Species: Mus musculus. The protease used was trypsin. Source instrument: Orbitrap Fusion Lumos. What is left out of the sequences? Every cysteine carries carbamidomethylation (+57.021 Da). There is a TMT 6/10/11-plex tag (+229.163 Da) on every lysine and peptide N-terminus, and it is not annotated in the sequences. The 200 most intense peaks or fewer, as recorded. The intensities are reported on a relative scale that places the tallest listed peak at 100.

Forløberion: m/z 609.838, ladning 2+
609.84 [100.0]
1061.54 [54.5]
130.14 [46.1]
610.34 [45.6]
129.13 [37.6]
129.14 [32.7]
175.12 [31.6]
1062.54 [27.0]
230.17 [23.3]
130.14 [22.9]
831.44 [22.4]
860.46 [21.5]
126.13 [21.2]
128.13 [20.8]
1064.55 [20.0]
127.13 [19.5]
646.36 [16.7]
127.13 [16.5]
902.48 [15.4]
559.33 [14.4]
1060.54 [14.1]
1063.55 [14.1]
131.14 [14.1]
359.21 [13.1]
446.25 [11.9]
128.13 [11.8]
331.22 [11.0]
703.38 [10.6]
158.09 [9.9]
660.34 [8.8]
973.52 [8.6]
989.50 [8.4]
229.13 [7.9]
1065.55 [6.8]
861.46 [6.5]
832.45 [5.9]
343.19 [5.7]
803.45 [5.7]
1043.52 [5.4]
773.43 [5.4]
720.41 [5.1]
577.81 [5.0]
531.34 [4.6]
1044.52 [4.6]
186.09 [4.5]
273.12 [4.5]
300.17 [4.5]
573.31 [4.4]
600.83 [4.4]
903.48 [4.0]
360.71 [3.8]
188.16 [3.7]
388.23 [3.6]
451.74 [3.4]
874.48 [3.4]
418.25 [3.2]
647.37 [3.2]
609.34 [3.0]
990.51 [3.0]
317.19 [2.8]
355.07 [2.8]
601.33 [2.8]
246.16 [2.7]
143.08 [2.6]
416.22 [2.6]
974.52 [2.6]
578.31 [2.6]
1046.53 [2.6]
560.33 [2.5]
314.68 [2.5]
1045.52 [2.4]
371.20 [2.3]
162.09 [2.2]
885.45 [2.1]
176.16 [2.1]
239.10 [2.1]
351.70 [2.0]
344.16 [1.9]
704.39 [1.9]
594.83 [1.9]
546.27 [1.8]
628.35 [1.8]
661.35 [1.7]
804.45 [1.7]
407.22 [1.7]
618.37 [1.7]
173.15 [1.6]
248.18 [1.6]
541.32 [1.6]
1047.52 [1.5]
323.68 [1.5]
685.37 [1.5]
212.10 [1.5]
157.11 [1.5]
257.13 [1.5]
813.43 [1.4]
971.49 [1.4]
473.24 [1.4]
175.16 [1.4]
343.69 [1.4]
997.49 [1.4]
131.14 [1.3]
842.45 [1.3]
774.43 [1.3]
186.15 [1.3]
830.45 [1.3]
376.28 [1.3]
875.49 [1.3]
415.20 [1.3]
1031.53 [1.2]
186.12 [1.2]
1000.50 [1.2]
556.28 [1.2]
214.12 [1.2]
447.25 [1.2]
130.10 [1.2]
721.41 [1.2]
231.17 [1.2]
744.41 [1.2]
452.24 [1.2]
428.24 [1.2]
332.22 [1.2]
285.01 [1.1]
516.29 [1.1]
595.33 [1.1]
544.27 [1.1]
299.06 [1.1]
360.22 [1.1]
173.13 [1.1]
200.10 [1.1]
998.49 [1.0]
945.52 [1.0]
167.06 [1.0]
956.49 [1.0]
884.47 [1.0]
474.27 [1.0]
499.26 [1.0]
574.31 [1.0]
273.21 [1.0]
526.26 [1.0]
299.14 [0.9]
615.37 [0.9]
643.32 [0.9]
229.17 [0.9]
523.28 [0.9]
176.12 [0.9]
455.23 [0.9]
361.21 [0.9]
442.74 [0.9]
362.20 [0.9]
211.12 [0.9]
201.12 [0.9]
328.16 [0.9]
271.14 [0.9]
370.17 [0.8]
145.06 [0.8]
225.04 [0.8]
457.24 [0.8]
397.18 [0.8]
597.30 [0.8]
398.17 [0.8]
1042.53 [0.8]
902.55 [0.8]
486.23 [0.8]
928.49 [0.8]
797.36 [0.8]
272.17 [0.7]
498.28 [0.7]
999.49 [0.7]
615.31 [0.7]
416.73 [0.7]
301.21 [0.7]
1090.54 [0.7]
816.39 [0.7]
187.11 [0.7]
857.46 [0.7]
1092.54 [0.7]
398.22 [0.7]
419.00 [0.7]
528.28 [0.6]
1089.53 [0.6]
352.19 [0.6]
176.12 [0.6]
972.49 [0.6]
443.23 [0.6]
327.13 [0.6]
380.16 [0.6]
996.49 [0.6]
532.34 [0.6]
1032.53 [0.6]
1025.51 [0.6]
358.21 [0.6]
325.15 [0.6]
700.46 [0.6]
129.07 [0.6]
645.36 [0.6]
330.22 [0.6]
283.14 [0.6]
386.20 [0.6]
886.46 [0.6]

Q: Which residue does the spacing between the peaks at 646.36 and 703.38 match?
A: Gap: 57.02 | Match: glycine (G) | Residue mass: 57.02

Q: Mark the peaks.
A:
- y(1), 175.12
- y(2), 246.16
- y(3), 317.19
- y(4), 388.23
- y(5), 516.29
- y(6), 573.31
- y(7), 660.34
- y(8), 773.43
- y(9), 860.46
- b(1), 359.21
- b(2), 446.25
- b(3), 559.33
- b(4), 646.36
- b(5), 703.38
- b(6), 831.44
- b(7), 902.48
- b(8), 973.52
- y(1)-18, 157.11
- y(1)-17, 158.09
- y(2)-17, 229.13
- y(3)-17, 300.17
- y(4)-17, 371.20
- y(5)-17, 499.26
- y(6)-17, 556.28
- y(7)-17, 643.32
- y(9)-18, 842.45
- b(2)-18, 428.24
- b(3)-18, 541.32
- b(4)-18, 628.35
- b(5)-18, 685.37
- b(6)-18, 813.43
- b(7)-18, 884.47
- b(7)-17, 885.45
- b(8)-17, 956.49
- a(1), 331.22
- a(2), 418.25
- a(3), 531.34
- a(4), 618.37
- a(6), 803.45
- a(7), 874.48
- a(8), 945.52
- precursor-18^2+, 600.83
- precursor^2+, 609.84
- AA internal, 143.08
- SG internal, 145.06
- SL-28 internal, 173.13
- GQ internal, 186.09
- QA internal, 200.10
- SL internal, 201.12
- AAA internal, 214.12
- GQA internal, 257.13
- QAA internal, 271.14
- SGQ internal, 273.12
- GQAA internal, 328.16
- SGQA internal, 344.16
- LSGQ internal, 386.20
- cleaved tag, 230.17
- reporter ion, 126.13
- reporter ion, 127.13
- reporter ion, 127.13
- reporter ion, 128.13
- reporter ion, 128.13
- reporter ion, 129.13
- reporter ion, 129.14
- reporter ion, 130.14
- reporter ion, 130.14
- reporter ion, 131.14
- reporter ion, 131.14
- y(1) iso1, 176.12
- cleaved tag iso1, 231.17
- a(1) iso1, 332.22
- b(1) iso1, 360.22
- b(2) iso1, 447.25
- a(3) iso1, 532.34
- b(3) iso1, 560.33
- y(6) iso1, 574.31
- precursor-18^2+ iso1, 601.33
- precursor^2+ iso1, 610.34
- b(4) iso1, 647.37
- y(7) iso1, 661.35
- b(5) iso1, 704.39
- y(8) iso1, 774.43
- a(6) iso1, 804.45
- b(6) iso1, 832.45
- y(9) iso1, 861.46
- a(7) iso1, 875.49
- b(7)-17 iso1, 886.46
- b(7) iso1, 903.48
- b(8) iso1, 974.52

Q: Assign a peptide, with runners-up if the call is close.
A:
* ESLSGQAAAR [fairly confident, 90%]
* SEASGLAGAAR [doubtful, 5%]
The evidence is split between these peptides.